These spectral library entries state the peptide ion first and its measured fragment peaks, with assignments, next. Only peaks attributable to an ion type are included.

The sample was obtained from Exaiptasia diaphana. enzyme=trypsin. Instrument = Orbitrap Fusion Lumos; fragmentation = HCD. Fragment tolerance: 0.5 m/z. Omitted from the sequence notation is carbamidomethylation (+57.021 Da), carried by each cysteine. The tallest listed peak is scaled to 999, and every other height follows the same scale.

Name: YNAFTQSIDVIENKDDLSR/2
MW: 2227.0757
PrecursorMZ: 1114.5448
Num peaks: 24
120.10 285 imm. F
262.15 256 y2
278.22 868 b2
349.21 999 b3
375.25 429 y3
468.30 297 a4
490.30 488 y4
605.35 255 y5
733.42 249 y6
847.47 580 y7
848.47 244 y7 M+1
867.18 427 y15^2
976.57 913 y8
977.54 386 y8 M+1
1089.66 939 y9
1090.68 455 y9 M+1
1106.43 431 prec-NH3^2
1171.64 319 y10-NH3
1188.71 610 y10
1189.68 328 y10 M+1
1303.72 879 y11
1304.68 506 y11 M+1
1416.78 267 y12
1503.87 448 y13
Conf.: 0.99

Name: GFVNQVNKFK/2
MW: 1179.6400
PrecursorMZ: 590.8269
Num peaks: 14
120.10 375 imm. F
129.18 999 y1-H2O
147.13 501 y1
177.12 442 a2
205.15 345 b2
294.21 192 y2
422.36 184 y3
439.37 200 y7^2
489.10 386 y8^2
536.34 237 y4
635.45 192 y5
860.50 190 y7-NH3
877.53 402 y7
878.48 224 y7 M+1
Conf.: 0.99

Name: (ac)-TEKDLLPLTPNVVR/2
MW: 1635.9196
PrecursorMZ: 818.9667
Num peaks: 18
175.12 100 y1
470.35 93 y4-NH3
498.28 101 b4-H2O
516.31 221 b4
517.31 83 b4 M+1
584.53 109 y5
601.45 80 a5
629.36 203 b5
630.34 91 b5 M+1
685.33 91 y6
714.48 71 a6
895.62 999 y8
896.59 626 y8 M+1
1008.68 210 y9
1009.67 135 y9 M+1
1121.74 103 y10
1236.80 140 y11
1237.76 119 y11 M+1
Conf.: 0.99